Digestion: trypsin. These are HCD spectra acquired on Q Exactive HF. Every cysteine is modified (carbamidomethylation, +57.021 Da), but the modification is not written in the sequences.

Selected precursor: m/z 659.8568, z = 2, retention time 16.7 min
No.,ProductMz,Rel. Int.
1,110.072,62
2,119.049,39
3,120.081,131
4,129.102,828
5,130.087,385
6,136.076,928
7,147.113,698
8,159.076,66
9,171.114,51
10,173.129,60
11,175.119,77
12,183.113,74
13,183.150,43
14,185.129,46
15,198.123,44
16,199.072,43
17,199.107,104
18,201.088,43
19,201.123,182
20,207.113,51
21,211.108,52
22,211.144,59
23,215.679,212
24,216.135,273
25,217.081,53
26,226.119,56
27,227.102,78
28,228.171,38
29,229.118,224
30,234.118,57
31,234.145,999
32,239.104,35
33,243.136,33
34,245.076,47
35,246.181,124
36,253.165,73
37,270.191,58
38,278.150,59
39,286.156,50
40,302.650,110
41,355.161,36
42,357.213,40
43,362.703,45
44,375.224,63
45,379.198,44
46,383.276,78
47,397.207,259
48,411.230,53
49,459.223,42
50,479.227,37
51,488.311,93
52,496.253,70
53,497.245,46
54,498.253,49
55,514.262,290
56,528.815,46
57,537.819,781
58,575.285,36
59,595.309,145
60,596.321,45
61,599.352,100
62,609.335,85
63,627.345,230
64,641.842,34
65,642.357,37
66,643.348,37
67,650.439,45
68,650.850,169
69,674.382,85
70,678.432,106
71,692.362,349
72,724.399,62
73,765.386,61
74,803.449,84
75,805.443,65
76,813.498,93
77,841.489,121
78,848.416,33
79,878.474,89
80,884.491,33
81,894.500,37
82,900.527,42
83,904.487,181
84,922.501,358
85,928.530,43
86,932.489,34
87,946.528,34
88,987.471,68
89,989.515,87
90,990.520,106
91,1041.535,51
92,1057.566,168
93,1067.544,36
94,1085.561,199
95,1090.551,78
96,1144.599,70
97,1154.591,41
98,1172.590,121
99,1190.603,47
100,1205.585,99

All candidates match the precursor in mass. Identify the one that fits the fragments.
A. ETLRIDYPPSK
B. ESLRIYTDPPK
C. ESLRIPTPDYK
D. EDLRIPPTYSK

D, sequence EDLRIPPTYSK.

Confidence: firm, 99%
Marked peaks: y1-H2O (129.102) | y1-NH3 (130.087) | Y immonium (136.076) | y1 (147.113) | PT-CO internal (171.114) | IP-CO internal (183.150) | PT internal (199.107) | DL-CO internal (201.123) | IP internal (211.144) | y2-H2O (216.135) | a2 (217.081) | DL internal (229.118) | y2 (234.145) | b2 (245.076) | LR internal (270.191) | b6 2+ (362.703) | y3-H2O (379.198) | LRI internal (383.276) | y3 (397.207) | b7 2+ (411.230) | PPTY internal (459.223) | b4-H2O (496.253) | y4 (498.253) | b4 (514.262) | y9-H2O 2+ (528.815) | y9 2+ (537.819) | y5 (595.309) | a5 (599.352) | b5-H2O (609.335) | b5 (627.345) | p-H2O 2+ (650.850) | y6 (692.362) | b6 (724.399) | b7-H2O (803.449) | y7 (805.443) | a8 (894.500) | b8-H2O (904.487) | b8 (922.501) | a9 (1057.566) | b9-H2O (1067.544) | b9 (1085.561) | a10 (1144.599) | b10-H2O (1154.591) | b10 (1172.590)